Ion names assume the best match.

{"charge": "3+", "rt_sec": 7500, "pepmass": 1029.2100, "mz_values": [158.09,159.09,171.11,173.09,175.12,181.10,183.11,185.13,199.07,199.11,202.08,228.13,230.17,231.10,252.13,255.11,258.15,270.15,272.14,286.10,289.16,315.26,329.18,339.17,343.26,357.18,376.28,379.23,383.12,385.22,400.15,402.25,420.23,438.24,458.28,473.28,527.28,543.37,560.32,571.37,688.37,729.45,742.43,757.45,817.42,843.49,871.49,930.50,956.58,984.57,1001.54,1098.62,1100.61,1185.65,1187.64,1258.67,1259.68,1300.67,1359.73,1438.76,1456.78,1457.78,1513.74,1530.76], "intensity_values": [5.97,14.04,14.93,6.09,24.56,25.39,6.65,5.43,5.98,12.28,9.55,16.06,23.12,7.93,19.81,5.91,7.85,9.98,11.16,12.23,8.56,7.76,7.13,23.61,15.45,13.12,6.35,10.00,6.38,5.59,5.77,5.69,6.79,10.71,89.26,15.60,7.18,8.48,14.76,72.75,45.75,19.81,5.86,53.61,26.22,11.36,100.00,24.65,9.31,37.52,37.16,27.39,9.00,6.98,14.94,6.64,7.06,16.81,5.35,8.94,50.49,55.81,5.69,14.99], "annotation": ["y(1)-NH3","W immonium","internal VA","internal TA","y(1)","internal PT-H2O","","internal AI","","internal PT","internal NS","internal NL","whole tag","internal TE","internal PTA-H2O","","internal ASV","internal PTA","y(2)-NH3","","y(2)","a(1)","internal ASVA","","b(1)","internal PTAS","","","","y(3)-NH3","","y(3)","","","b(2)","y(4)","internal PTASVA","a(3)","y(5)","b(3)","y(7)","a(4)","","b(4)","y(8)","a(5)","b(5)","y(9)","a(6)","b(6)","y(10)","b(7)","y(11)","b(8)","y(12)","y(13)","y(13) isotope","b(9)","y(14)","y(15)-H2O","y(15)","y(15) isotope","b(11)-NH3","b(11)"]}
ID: (tmt)-LDLWNLNSDTEVPTASVAIEGASALNR 0.99
Mods: a TMT 6/10/11-plex tag on the N-terminus; Molecular formula: C131[13C]4H218N35[15N]O46; Calculated monoisotopic mass: 3084.5930 Da; Matched intensity: 91%; Cleavages seen: 24 of 26; From protein: Cytoplasmic dynein 1 intermediate chain 1 (Dync1i1, O88485); Position in protein: 540-566; Protein's organism: Mus musculus; Observed mass: 3084.608 Da

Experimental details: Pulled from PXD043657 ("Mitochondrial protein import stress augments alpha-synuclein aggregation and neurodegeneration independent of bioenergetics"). The sample under study is from Mus musculus. Sample conditions: material: spinal cord, Triton X-100 insoluble fraction; extract: 0.5% Triton X-100 insoluble fraction. Digestion enzyme: trypsin. What were the spectra measured on? Orbitrap Fusion Lumos.